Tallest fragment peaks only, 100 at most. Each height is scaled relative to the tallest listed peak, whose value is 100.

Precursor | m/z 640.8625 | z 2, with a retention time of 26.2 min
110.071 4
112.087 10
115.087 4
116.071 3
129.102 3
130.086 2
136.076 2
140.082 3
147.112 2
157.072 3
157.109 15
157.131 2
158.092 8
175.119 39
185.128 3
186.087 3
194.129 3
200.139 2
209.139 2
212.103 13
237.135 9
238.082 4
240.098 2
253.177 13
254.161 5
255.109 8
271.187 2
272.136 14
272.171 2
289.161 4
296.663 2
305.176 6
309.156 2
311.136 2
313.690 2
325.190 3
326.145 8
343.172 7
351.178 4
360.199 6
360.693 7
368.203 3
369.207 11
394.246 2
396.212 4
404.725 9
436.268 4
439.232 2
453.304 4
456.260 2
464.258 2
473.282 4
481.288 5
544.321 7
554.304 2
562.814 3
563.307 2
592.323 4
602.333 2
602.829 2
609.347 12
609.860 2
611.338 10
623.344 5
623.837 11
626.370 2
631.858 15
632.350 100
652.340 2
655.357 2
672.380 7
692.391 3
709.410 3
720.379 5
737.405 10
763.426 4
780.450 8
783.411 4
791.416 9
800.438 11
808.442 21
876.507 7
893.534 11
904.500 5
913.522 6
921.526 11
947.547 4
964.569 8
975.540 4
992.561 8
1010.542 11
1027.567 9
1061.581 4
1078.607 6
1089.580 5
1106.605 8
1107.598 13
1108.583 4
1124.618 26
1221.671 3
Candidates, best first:
#1 RPNIQQALANR | 99%
Modifications: none | Monoisotopic mass: 1279.7109 Da | Error: -0.4 ppm | Intensity explained: 78% | Cleavages seen: 10 of 10 | Precursor neutral mass: 1279.710 Da
Labelled peaks: 632.350 -> prec-17^2 | 175.119 -> y1 | 1124.618 -> y10 | 808.442 -> b7 | 631.858 -> prec-18^2 | 157.109 -> y1-18 | 272.136 -> y2-17 | 1107.598 -> y10-17 | 212.103 -> int. PN | 609.347 -> b5 | 800.438 -> y7 | 893.534 -> a8 | 369.207 -> b6^2 | 921.526 -> b8 | 1010.542 -> y9-17 | 112.087 -> Imm-R-17 | 737.405 -> b6 | 791.416 -> b7-17 | 237.135 -> b2-17 | 404.725 -> b7^2 | 1027.567 -> y9 | 992.561 -> b9 | 1106.605 -> b10 | 780.450 -> a7 | 964.569 -> a9 | 158.092 -> y1-17 | 544.321 -> y5 | 360.693 -> b6-17^2 | 672.380 -> y6 | 343.172 -> y3-17 | 913.522 -> y8 | 360.199 -> y3 | 305.176 -> b5^2 | 1078.607 -> a10 | 1089.580 -> b10-17 | 904.500 -> b8-17 | 481.288 -> b4 | 254.161 -> b2 | 720.379 -> b6-17 | 351.178 -> b3-17 | 592.323 -> b5-17 | 473.282 -> y4 | 396.212 -> b7-17^2 | 289.161 -> y2 | 783.411 -> y7-17 | 975.540 -> b9-17 | 709.410 -> a6 | 325.190 -> int. PNI | 368.203 -> b3 | 562.814 -> y10^2 | 186.087 -> int. AN | 185.128 -> int. AL | 296.663 -> b5-17^2 | 456.260 -> y4-17 | 464.258 -> b4-17 | 655.357 -> y6-17 | 652.340 -> int. PNIQQA | 554.304 -> y10-17^2

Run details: The sample: run type: standard. Fragmentation | HCD. The sample consists of synthetic peptides.